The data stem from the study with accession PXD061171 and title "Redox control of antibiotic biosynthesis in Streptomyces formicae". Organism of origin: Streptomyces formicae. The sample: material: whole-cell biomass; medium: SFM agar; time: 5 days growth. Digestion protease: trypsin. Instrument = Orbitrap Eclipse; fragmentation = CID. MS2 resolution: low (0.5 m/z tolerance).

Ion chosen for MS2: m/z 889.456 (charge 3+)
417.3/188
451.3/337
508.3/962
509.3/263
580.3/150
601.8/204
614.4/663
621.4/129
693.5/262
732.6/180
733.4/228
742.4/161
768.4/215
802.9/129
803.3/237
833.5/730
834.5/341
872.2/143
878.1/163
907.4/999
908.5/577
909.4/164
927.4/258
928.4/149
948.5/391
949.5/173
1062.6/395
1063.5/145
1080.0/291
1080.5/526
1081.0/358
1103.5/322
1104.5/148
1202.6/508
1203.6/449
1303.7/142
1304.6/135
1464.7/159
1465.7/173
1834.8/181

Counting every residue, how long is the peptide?
20 amino acid residues.

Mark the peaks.
417.3: y5++; 451.3: y1; 508.3: y2; 509.3: y2 isotope; 601.8: b10++; 621.4: y3; 732.6: y10++; 803.3: b13++; 833.5: y5; 834.5: y5 isotope; 907.4: b7; 908.5: b7 isotope; 948.5: y6; 949.5: y6 isotope; 1062.6: y7; 1063.5: y7 isotope; 1080.5: b18++; 1103.5: b9; 1104.5: b9 isotope; 1202.6: b10; 1203.6: b10 isotope; 1303.7: b11; 1304.6: b11 isotope; 1464.7: y10; 1465.7: y10 isotope

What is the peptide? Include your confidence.
(tmtpro)-GGADSSQPVVTDWNDPDIGK(tmtpro)
Confidence: very strong, 99%

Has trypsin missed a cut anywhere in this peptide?
No missed sites.

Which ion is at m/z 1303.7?
At m/z 1303.7 the ion is b11, which denotes the first 11 residues (GGADSSQPVVT), charge 1+.